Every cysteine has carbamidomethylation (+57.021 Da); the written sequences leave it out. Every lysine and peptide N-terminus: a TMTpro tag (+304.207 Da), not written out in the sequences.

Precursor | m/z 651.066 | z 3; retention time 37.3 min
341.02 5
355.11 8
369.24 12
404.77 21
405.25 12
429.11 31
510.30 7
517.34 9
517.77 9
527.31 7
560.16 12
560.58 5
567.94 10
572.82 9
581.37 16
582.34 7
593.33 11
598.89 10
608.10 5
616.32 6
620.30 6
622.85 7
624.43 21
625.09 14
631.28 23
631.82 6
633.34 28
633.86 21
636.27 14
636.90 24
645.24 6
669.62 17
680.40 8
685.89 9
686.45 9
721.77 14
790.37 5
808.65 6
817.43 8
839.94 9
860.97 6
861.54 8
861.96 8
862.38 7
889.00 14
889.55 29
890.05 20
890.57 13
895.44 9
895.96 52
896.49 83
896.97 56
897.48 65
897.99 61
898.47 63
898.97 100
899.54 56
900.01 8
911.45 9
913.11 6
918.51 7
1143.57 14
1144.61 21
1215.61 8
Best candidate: KAPQTHVAHVVR
Certainty: 90%
Modified residues: only the fixed ones; Formula: C75[13C]14H149N23[15N]4O21; Share of listed intensity explained: 20%; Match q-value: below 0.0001; Protein: Iron utilization protein (KY5_1423, A0A291Q3Y7); Species: Streptomyces formicae; Residues the ladder does not order: P3-Q4, H9-V10
Identified fragments: b2++ = 404.77, y5 = 581.37, b6++ = 636.27, b8++ = 721.77, b11++ = 889.00, y10 = 1143.57, b1++ = 369.24, b10+++ = 560.16, b11+++ = 593.33, y11-H2O++ = 598.89, b5++ = 567.94, y10++ = 572.82, b10++ = 839.94, b7++ = 685.89, b4++ = 517.34, y6 = 680.40, y7 = 817.43, y5 iso1 = 582.34, y8 = 918.51, y4 = 510.30, b2 = 808.65, parent-H2O+++ = 645.24, y11++ = 608.10, y6++ = 341.02

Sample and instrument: Sample: Streptomyces formicae. Recorded for this sample: material: whole-cell biomass; medium: SFM agar; time: 5 days growth. Enzyme used for proteolysis: trypsin. MS2 spectra: CID, acquired on Orbitrap Eclipse. Fragments were measured at unit resolution, so match them within 0.5 m/z.